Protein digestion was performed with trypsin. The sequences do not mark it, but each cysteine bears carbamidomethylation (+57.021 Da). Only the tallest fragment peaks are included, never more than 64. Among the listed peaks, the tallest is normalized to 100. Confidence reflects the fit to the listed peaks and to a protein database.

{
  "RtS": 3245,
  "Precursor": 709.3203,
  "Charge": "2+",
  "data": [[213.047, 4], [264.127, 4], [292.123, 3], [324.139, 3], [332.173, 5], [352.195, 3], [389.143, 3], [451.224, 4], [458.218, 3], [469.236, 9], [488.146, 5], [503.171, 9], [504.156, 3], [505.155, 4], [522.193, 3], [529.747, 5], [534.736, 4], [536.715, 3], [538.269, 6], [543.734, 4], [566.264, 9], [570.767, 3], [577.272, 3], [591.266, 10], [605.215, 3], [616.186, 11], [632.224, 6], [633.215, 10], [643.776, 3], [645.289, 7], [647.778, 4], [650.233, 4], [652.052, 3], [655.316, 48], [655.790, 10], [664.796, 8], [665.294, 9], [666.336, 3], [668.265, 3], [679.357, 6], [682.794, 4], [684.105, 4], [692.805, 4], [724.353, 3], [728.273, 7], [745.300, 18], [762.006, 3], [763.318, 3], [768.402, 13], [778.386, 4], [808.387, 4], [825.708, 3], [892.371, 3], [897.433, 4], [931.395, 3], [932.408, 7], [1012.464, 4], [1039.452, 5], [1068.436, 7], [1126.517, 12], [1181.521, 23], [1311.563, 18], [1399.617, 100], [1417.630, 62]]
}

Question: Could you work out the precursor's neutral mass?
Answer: From (m/z − 1.00728) × 2 we get 1416.626 Da.

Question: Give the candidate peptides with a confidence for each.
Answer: QYNDEIWHLEA (99%)

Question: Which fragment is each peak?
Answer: 292.123 -> b2; 332.173 -> y3; 389.143 -> b3-NH3; 451.224 -> y4-H2O; 469.236 -> y4; 534.736 -> b8-H2O 2+; 543.734 -> b8 2+; 566.264 -> internal-EIWH; 591.266 -> b9-H2O 2+; 632.224 -> b5-H2O; 633.215 -> b5-NH3; 645.289 -> y10 2+; 650.233 -> b5; 655.316 -> y5; 655.790 -> b10-H2O 2+; 664.796 -> b10 2+; 665.294 -> b10 2+ isotope; 745.300 -> b6-H2O; 763.318 -> b6; 768.402 -> y6; 897.433 -> y7; 931.395 -> b7-H2O; 1012.464 -> y8; 1068.436 -> b8-H2O; 1126.517 -> y9; 1181.521 -> b9-H2O; 1311.563 -> b10-NH3; 1417.630 -> parent

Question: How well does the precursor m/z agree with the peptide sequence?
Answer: Against the calculated m/z of 709.3228, the error is -3.5 ppm.